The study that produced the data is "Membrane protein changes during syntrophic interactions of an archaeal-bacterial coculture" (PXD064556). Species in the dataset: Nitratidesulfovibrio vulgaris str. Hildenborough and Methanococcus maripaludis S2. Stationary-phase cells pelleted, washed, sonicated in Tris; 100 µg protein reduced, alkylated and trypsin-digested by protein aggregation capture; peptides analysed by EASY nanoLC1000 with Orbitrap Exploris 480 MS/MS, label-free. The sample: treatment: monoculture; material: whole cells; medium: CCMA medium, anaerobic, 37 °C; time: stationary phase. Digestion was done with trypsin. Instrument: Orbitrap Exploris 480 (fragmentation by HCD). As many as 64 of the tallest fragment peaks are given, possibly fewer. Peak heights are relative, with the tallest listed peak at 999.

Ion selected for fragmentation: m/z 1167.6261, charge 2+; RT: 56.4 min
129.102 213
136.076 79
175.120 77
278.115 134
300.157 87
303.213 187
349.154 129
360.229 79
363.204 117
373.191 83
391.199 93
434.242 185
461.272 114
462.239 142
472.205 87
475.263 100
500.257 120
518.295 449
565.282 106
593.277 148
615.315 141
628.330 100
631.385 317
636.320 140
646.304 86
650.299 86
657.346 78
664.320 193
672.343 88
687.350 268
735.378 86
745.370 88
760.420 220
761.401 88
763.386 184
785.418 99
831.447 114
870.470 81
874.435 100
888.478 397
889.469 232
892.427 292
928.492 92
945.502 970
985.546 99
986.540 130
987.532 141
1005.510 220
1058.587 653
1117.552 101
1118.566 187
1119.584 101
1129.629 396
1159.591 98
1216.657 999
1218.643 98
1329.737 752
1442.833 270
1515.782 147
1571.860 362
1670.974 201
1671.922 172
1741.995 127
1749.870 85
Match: GYGIAMAVEILSAIGGAEIGTNVK
Estimated probability: 75%
Not ruled out: GYGIAMAVEILSAIGGAELGTNVK (prob. 25%)
The I/L forms fit the peaks equally well.
Ion assignments, assuming the first:
y(1)-H2O 129.102
imm Y 136.076
b(3) 278.115
internal AVE 300.157
y(3) 360.229
a(4) 363.204
b(4)-H2O 373.191
b(4) 391.199
a(5) 434.242
y(4) 461.272
b(5) 462.239
y(5) 518.295
a(6) 565.282
b(6) 593.277
y(6) 631.385
a(7) 636.320
b(7)-H2O 646.304
b(7) 664.320
b(8)-H2O 745.370
y(7) 760.420
b(8) 763.386
y(8) 831.447
y(9)-H2O 870.470
y(9) 888.478
b(9) 892.427
y(19)-NH3++ 928.492
y(10) 945.502
b(10) 1005.510
y(11) 1058.587
y(12) 1129.629
y(13) 1216.657
y(14) 1329.737
y(15) 1442.833
y(16) 1571.860
y(18) 1741.995